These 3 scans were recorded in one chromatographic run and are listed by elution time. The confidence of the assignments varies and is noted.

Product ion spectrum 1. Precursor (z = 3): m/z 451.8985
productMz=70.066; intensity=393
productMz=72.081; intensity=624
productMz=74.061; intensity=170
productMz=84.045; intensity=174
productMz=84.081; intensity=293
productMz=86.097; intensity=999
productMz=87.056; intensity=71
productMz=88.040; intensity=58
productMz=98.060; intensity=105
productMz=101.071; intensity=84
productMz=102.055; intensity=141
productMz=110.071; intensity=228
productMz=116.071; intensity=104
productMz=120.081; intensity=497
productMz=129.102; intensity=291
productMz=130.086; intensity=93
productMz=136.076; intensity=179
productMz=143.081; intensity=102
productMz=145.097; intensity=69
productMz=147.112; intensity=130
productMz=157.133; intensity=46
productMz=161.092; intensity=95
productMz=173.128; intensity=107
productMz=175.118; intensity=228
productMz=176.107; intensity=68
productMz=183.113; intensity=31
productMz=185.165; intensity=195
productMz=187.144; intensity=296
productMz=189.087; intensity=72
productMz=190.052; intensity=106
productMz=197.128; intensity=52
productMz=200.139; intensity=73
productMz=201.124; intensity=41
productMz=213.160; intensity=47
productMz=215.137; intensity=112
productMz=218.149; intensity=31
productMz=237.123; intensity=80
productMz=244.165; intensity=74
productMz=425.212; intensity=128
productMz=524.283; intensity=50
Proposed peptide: KIIC(+57.02)GEEVSYR
Assignment confidence: weak, 50%
What each peak is: 72.081 is imm V, 84.045 is imm E-H2O, 84.081 is imm K-NH3, 86.097 is imm L/I, 102.055 is imm E, 136.076 is imm Y, 175.118 is y(1), 425.212 is y(3), 524.283 is y(4)

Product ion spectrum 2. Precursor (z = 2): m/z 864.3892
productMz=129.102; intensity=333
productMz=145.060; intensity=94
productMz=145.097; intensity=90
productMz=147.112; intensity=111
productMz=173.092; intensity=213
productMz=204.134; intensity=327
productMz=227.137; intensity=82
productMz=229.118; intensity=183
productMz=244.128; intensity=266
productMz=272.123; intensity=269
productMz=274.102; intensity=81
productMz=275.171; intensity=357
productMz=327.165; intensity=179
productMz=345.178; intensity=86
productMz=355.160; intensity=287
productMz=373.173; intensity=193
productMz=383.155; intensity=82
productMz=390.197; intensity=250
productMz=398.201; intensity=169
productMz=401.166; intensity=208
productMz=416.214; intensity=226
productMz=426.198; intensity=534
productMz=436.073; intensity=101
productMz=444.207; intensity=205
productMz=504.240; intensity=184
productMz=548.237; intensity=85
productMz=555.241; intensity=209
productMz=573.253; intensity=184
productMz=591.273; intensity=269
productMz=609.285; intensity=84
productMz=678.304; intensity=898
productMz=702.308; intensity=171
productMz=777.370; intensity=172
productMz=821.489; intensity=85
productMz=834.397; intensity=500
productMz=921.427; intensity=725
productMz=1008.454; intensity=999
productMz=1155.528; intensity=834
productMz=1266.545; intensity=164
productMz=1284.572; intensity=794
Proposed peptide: none found

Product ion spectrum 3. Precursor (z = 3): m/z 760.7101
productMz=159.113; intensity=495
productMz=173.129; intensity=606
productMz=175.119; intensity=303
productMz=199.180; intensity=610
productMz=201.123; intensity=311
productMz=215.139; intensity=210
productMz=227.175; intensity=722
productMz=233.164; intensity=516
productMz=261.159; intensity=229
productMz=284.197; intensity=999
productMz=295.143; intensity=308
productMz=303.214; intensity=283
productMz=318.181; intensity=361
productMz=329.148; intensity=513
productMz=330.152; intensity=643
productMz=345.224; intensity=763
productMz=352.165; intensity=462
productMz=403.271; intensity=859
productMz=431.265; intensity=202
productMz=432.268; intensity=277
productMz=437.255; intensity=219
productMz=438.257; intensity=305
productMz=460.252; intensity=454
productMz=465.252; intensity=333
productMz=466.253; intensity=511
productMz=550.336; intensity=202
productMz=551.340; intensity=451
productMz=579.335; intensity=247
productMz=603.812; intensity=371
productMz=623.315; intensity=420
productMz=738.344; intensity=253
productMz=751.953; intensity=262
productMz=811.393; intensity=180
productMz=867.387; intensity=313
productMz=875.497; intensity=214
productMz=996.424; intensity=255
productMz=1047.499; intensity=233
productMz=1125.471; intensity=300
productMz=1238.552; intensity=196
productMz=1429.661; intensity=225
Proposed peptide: unassigned

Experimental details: Biological source: Trichoplax sp. H2. Conditions of this sample: material: whole animals. Peptides were generated by digestion with trypsin. For these measurements the instrument was Q Exactive and fragmentation was done by HCD.